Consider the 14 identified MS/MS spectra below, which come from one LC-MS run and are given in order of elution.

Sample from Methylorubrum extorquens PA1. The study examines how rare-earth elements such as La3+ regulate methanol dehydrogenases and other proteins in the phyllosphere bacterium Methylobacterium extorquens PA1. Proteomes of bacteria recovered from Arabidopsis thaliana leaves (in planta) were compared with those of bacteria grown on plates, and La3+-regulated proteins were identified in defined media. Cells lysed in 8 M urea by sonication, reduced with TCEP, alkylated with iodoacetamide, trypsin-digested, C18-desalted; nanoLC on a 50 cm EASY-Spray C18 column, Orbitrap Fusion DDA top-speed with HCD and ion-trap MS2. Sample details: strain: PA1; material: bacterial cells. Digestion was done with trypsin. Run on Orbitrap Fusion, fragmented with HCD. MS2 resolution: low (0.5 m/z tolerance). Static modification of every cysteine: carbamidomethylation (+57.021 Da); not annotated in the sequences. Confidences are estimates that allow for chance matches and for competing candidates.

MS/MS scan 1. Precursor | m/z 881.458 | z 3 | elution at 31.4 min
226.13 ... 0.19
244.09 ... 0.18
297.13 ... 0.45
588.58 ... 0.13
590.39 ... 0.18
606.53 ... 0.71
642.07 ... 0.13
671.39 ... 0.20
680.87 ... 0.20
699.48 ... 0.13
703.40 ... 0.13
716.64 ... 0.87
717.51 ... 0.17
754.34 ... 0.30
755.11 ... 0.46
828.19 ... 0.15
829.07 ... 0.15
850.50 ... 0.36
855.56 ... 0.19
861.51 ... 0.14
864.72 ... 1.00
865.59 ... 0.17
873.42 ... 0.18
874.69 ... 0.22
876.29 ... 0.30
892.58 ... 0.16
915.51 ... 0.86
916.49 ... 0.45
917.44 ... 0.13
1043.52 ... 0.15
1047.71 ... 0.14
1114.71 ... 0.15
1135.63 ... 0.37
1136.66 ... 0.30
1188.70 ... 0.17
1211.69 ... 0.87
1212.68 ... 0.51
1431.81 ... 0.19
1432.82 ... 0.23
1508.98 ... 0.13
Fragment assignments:
590.39  y5+
915.51  y8+
1043.52  y9+
1114.71  y10+
1211.69  y11+
606.53  y11++
642.07  y12++
754.34  y15++
244.09  b2+
671.39  b6+
1135.63  b11+
680.87  b14++
1431.81  b15+
716.64  b15++
864.72  b18++
226.13  b2-H2O+
297.13  b3-H2O+
855.56  b18-H2O++
916.49  y8+ isotope
1136.66  b11+ isotope
1212.68  y11+ isotope
Rank 1: NEAEARPKPAAPGAAPAQPEVTVSQR
Estimated confidence: 0.90
Other contenders: nothing close

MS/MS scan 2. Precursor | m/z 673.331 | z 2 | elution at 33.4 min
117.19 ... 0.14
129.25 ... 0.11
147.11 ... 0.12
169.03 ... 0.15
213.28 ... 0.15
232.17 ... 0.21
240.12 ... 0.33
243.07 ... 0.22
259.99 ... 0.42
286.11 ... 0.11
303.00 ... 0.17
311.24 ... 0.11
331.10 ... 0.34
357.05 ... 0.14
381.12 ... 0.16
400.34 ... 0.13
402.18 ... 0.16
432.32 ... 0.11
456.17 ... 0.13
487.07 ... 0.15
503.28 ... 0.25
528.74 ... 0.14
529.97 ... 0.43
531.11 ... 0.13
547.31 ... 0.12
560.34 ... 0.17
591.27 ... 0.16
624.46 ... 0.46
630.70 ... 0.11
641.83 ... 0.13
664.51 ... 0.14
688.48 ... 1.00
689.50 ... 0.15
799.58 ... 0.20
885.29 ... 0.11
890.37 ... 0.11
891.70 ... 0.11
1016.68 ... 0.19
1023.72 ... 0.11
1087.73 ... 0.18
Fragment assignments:
432.32  y3+
503.28  y4+
890.37  y7+
286.11  b3+
357.05  b4+
456.17  b5+
664.51  parent-H2O++
Rank 1: SPTAVNCLAQER
Estimated confidence: 0.90
Other contenders: nothing close

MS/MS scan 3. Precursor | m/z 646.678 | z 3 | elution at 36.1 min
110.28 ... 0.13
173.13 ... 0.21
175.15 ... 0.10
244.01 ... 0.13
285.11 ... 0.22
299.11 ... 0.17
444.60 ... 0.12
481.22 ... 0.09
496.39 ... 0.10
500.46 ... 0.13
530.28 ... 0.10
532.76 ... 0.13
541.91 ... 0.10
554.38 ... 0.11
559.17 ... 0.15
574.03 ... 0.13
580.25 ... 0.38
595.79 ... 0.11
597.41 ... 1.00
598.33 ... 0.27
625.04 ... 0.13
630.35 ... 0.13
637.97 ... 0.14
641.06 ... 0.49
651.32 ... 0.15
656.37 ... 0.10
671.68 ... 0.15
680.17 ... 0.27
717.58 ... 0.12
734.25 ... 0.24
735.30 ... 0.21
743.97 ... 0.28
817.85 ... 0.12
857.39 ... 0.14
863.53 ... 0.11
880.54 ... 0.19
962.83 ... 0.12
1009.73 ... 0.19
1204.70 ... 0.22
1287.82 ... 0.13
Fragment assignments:
175.15  y1+
500.46  y4+
597.41  y5+
734.25  y6+
863.53  y7+
595.79  y10++
1287.82  y11+
680.17  y12++
743.97  y13++
496.39  y13+++
651.32  b6+
1204.70  b11+
671.68  b12++
817.85  b15++
173.13  a2+
580.25  b5+ or y15+++
641.06  parent-H2O+++
110.28  Imm-H
598.33  y5+ isotope
Rank 1: SLNHQAPLTIEHPPVER
Estimated confidence: 0.99
Other contenders: nothing close

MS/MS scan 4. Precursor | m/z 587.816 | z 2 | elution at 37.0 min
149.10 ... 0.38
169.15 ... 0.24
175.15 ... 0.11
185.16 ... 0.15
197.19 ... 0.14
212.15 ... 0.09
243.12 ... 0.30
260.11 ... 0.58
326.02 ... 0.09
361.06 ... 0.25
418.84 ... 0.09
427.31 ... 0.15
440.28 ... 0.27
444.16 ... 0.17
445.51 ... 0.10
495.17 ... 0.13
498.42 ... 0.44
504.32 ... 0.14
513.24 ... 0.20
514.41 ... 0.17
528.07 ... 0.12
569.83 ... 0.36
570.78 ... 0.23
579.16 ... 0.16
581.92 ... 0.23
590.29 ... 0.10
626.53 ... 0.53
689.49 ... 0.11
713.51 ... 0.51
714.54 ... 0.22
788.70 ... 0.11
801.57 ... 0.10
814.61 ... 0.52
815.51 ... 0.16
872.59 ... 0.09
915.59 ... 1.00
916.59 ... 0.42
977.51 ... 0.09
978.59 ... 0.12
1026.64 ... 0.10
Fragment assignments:
175.15  y1+
498.42  y4+
626.53  y6+
713.51  y7+
814.61  y8+
915.59  y9+
260.11  b2+
361.06  b3+
1026.64  y10-NH3+
243.12  b2-NH3+
444.16  b4-H2O+
579.16  parent-H2O++
714.54  y7+ isotope
815.51  y8+ isotope
916.59  y9+ isotope
Rank 1: MQTTSGAPILR
Estimated confidence: 0.99
Other contenders: nothing close

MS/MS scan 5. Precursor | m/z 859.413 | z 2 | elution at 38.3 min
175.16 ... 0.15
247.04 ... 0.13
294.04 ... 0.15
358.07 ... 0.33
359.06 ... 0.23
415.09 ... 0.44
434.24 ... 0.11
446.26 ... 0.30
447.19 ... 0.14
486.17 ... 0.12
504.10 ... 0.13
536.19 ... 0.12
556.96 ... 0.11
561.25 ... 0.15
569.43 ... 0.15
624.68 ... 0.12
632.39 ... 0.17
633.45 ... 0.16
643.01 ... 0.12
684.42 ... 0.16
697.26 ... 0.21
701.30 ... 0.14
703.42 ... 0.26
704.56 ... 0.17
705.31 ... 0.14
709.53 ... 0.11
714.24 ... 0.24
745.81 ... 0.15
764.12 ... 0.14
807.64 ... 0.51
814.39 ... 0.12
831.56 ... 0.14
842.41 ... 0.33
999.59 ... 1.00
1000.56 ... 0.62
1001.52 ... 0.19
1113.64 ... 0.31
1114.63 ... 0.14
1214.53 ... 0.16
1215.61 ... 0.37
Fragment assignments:
175.16  y1+
446.26  y4+
561.25  y5+
632.39  y6+
703.42  y7+
831.56  y8+
999.59  y10+
1113.64  y11+
1214.53  y12+
814.39  y8-NH3+
358.07  b3-H2O+
415.09  b4-H2O+
486.17  b5-H2O+
701.30  b7-H2O+
1000.56  y10+ isotope
1114.63  y11+ isotope
Rank 1: EVM[Oxidation]GATNPAQAADGTIR
Estimated confidence: 0.99
Other contenders: nothing close

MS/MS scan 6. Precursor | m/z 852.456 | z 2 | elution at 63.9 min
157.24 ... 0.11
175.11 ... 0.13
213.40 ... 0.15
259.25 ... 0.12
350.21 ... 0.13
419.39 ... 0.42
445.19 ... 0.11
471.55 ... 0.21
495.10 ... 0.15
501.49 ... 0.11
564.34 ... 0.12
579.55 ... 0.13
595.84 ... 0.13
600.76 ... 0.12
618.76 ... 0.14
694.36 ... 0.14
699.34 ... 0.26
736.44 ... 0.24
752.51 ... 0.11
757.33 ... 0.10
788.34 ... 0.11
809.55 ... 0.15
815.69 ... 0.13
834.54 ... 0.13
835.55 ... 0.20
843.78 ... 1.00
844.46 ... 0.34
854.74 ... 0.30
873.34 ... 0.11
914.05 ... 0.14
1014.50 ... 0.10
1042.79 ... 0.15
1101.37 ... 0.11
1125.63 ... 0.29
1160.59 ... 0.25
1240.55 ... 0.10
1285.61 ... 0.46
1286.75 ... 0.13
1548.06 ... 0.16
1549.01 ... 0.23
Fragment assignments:
175.11  y1+
419.39  y3+
844.46  y8+
1125.63  y11+
1548.06  y14+
579.55  b4+
495.10  b9++
1285.61  b12+
157.24  y1-H2O+
699.34  y6-NH3+
843.78  parent-H2O++
1286.75  b12+ isotope
Rank 1: RFFQPLAAGAPEPFR
Estimated confidence: 0.90
Other contenders: nothing close

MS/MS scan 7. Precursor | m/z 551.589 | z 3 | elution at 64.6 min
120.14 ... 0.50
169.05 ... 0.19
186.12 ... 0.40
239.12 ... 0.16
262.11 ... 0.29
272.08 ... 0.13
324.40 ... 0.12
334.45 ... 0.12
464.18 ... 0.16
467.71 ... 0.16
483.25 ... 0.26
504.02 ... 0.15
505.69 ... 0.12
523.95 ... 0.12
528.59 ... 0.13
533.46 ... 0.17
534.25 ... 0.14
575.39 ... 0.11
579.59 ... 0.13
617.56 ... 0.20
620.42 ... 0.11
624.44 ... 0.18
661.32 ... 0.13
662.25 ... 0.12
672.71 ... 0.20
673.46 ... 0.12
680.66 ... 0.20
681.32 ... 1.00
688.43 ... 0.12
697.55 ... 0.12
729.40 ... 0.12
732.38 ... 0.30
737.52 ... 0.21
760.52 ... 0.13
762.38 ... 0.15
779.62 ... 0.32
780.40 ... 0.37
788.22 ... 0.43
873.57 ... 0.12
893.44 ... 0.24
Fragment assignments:
262.11  y2+
464.18  y4+
681.32  y6+
780.40  y7+
893.44  y8+
186.12  b2+
661.32  b6+
760.52  b7+
873.57  b8+
762.38  y7-H2O+
169.05  b2-NH3+
239.12  b3-H2O+
483.25  b5-H2O+
120.14  Imm-F
Rank 1: GQAPFCVLVGCSDSR
Estimated confidence: 0.99
Other contenders: nothing close

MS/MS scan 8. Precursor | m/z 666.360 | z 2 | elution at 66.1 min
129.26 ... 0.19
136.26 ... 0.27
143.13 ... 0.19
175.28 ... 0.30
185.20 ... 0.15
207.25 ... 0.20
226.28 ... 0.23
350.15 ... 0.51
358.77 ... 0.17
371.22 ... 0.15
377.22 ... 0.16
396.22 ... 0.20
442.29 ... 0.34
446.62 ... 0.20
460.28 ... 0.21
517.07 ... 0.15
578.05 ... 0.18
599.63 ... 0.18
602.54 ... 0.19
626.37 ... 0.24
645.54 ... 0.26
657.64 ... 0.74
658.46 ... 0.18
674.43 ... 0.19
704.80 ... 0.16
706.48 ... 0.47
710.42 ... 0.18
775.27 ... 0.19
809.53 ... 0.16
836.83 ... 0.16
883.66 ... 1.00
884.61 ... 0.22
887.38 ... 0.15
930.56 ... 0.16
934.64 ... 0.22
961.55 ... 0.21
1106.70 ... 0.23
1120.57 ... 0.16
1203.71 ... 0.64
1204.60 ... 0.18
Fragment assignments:
175.28  y1+
706.48  y5+
934.64  y7+
1106.70  y9+
1203.71  y10+
602.54  y10++
226.28  b2+
626.37  b6+
657.64  parent-H2O++
1204.60  y10+ isotope
Rank 1: KPGDIDFWVVR
Estimated confidence: 0.98
Other contenders: nothing close

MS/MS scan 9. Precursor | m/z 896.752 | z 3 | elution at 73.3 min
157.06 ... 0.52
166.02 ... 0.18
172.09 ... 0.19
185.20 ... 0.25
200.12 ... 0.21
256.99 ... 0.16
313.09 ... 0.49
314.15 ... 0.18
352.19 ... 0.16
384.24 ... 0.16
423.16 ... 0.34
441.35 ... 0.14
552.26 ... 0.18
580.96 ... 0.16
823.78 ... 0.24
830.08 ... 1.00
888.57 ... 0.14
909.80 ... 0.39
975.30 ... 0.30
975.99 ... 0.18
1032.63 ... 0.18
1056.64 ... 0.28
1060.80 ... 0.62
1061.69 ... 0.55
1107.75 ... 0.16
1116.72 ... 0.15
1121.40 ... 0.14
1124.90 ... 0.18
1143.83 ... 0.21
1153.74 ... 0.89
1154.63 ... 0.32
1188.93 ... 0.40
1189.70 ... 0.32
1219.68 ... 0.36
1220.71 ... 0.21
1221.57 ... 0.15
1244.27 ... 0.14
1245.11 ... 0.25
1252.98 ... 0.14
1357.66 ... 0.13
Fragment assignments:
1219.68  y11+
909.80  y16++
975.30  y17++
1060.80  y19++
1124.90  y20++
1188.93  y22++
1252.98  y23++
185.20  b2+
313.09  b3+
384.24  b4+
441.35  b5+
1121.40  b22++
423.16  b5-H2O+
552.26  b6-NH3+
157.06  a2+ or y1-H2O+
1220.71  y11+ isotope
Rank 1: ALQAGQGNMAQFDHPDLGGFGQWSR
Estimated confidence: 0.90
Other contenders: nothing close

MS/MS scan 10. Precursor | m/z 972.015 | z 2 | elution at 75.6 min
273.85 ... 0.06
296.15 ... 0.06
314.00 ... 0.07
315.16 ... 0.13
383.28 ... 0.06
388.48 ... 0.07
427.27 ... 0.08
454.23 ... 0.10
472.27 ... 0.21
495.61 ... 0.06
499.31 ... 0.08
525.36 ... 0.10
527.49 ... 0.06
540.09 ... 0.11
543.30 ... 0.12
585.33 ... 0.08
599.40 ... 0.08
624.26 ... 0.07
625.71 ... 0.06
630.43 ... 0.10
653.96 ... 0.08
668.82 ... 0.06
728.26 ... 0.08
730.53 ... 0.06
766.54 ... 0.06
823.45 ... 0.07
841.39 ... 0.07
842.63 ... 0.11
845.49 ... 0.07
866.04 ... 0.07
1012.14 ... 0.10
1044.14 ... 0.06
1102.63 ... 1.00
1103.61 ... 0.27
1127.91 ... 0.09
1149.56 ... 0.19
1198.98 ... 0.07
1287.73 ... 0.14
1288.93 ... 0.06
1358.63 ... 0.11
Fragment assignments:
630.43  y6+
842.63  y8+
1102.63  y10+
1287.73  y12+
1358.63  y13+
585.33  b6+
841.39  b9+
823.45  b9-H2O+
315.16  a4+
1103.61  y10+ isotope
Rank 1: IASALEAGQPYPDALASLR
Estimated confidence: 0.90
Other contenders: nothing close

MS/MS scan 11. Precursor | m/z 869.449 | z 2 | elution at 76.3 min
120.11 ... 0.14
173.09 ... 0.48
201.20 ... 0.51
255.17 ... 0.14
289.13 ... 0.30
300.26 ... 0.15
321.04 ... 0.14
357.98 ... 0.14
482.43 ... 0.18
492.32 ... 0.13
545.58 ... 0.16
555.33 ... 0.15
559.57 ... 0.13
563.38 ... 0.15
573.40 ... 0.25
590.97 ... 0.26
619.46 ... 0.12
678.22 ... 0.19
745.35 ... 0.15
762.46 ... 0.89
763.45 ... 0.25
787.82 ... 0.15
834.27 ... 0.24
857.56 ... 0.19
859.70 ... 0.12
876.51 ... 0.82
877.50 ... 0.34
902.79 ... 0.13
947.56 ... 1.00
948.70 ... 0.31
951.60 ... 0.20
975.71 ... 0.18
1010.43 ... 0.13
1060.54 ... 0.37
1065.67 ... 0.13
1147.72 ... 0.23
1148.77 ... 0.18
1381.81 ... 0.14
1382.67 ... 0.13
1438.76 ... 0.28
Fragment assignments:
289.13  y2+
762.46  y6+
876.51  y7+
947.56  y8+
1060.54  y9+
1147.72  y10+
1381.81  y12+
1438.76  y13+
201.20  b2+
300.26  b3+
678.22  b7+
745.35  y6-NH3+
573.40  b6-H2O+
173.09  a2+
563.38  a6+
120.11  Imm-F
763.45  y6+ isotope
877.50  y7+ isotope
948.70  y8+ isotope
1148.77  y10+ isotope
1382.67  y12+ isotope
Rank 1: SLVGSFSLANPTQFNR
Estimated confidence: 0.99
Other contenders: nothing close

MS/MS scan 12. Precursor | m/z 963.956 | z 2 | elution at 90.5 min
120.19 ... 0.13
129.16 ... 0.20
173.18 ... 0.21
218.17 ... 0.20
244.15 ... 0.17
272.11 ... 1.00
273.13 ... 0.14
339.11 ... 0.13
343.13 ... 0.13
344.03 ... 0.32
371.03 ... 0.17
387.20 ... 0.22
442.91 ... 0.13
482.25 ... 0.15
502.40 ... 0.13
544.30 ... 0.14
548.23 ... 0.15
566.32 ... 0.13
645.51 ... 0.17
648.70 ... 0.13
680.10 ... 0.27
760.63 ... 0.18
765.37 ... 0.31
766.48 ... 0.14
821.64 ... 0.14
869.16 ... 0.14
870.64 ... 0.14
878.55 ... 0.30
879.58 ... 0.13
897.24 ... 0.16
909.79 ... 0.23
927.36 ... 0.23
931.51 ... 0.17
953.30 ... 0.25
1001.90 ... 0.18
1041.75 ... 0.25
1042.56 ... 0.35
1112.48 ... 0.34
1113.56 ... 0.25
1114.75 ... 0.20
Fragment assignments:
218.17  y2+
765.37  y7+
878.55  y8+
1041.75  y9+
1112.48  y10+
173.18  b2+
272.11  b3+
371.03  b4+
129.16  y1-H2O+
244.15  a3+
343.13  a4+
766.48  y7+ isotope
879.58  y8+ isotope
1113.56  y10+ isotope
Rank 1: DGVVTDEVAYLSAMEEAK
Estimated confidence: 0.90
Other contenders: nothing close

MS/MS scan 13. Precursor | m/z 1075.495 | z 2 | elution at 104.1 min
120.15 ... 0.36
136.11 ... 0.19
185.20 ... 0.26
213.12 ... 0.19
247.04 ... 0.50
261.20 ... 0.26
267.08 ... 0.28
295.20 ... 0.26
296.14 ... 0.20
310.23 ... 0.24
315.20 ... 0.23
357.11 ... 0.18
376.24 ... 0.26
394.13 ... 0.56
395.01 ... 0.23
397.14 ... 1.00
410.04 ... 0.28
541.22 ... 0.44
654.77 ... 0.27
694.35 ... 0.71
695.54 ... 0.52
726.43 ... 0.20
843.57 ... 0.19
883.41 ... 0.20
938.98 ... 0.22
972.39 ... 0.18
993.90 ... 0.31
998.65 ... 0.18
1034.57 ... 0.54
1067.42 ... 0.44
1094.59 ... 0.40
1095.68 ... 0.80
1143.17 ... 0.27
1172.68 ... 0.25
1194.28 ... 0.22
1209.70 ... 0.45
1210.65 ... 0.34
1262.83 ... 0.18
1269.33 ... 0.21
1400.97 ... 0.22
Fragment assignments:
310.23  y2+
397.14  y3+
694.35  y6+
1094.59  y10+
1209.70  y11+
654.77  y12++
247.04  b2+
394.13  b3+
541.22  b4+
376.24  b3-H2O+
1067.42  parent-NH3++
120.15  Imm-F
136.11  Imm-Y
1210.65  y11+ isotope
Rank 1: DMFFLSTVDPDGMPTVSYK
Estimated confidence: 0.99
Other contenders: nothing close

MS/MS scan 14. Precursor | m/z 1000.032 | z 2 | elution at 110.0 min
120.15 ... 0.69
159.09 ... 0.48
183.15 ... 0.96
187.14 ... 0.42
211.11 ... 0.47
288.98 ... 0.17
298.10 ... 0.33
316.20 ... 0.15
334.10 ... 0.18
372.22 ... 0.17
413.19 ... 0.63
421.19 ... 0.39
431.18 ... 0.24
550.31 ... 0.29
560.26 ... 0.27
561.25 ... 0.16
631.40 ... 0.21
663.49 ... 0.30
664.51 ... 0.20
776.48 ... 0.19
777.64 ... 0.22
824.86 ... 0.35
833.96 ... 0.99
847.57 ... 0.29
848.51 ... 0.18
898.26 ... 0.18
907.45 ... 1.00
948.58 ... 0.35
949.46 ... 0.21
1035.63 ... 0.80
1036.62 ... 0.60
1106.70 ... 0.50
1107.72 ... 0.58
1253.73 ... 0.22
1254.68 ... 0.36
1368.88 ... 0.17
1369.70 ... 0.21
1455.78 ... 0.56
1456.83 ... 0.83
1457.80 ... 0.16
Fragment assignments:
421.19  y3+
550.31  y4+
663.49  y5+
776.48  y6+
847.57  y7+
948.58  y8+
1035.63  y9+
1106.70  y10+
1253.73  y11+
1368.88  y12+
1455.78  y13+
907.45  y16++
187.14  b2+
334.10  b3+
431.18  b4+
631.40  b6+
898.26  y16-H2O++
316.20  b3-H2O+
413.19  b4-H2O+
159.09  a2+
120.15  Imm-F
848.51  y7+ isotope
949.46  y8+ isotope
1036.62  y9+ isotope
Rank 1: SVFPISDFASTALLEFVR
Estimated confidence: 0.99
Other contenders: nothing close